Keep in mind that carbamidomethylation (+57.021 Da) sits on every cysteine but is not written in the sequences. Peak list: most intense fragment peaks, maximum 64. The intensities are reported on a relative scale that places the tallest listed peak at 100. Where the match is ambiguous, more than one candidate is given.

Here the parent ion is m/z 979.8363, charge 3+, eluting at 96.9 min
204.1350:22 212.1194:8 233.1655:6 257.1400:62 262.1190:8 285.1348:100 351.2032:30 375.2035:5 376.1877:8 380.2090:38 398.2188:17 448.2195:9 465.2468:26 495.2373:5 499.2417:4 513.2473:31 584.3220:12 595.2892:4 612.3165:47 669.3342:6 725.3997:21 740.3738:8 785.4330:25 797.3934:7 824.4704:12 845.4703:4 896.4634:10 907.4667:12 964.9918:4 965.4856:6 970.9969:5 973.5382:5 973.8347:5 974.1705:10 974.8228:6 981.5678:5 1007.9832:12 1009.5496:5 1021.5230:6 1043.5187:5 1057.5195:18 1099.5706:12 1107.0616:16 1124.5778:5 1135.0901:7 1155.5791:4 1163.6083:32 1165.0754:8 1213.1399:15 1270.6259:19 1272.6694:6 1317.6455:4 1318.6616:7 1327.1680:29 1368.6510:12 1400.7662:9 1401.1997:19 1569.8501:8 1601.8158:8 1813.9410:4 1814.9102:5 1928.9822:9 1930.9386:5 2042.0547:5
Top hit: HFIDVGAGVIDEDYRGNVGVVLFNFGK
Estimated confidence: high, 99%
Other candidates: nothing close
Chemical formula: C135H201N35O39; Theoretical neutral mass: 2936.4821 Da; Share of listed intensity explained: 82%; Backbone bonds with an ion: 18 of 26; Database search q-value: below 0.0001; Source protein: Deoxyuridine 5'-triphosphate nucleotidohydrolase, mitochondrial (DUT, P33316); Protein's organism: Homo sapiens; Observed mass: 2936.487 Da; Stretches of unproven order: H1-F2, E12-D13, Y14-G19, G26-K27
Identified fragments: y2 204.1350; y3 351.2032; y4 465.2468; y6 725.3997; y7 824.4704; y14 1569.8501; y14++ 785.4330; y16 1813.9410; y16++ 907.4667; y17 1928.9822; y17++ 964.9918; y18 2042.0547; y18++ 1021.5230; y20++ 1099.5706; y21++ 1135.0901; y23++ 1213.1399; b2 285.1348; b3 398.2188; b4 513.2473; b5 612.3165; b6 669.3342; b7 740.3738; b8 797.3934; b9 896.4634; b10 1009.5496; b11 1124.5778; b13 1368.6510; b19++ 1007.9832; b20++ 1057.5195; b21++ 1107.0616; b22++ 1163.6083; y4-NH3 448.2195; y5-NH3 595.2892; y25-NH3++ 1318.6616; b3-H2O 380.2090; b4-H2O 495.2373; a2 257.1400; a5 584.3220; precursor-H2O+++ 973.8347; precursor-NH3+++ 974.1705; int(FN) 262.1190; int(LFN) 375.2035; int(FID) 376.1877; y17++ isotope 965.4856

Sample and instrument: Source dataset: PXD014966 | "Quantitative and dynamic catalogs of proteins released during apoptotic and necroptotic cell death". Material from Homo sapiens was analysed. The proteins had been digested by trypsin. The fragments were produced by HCD.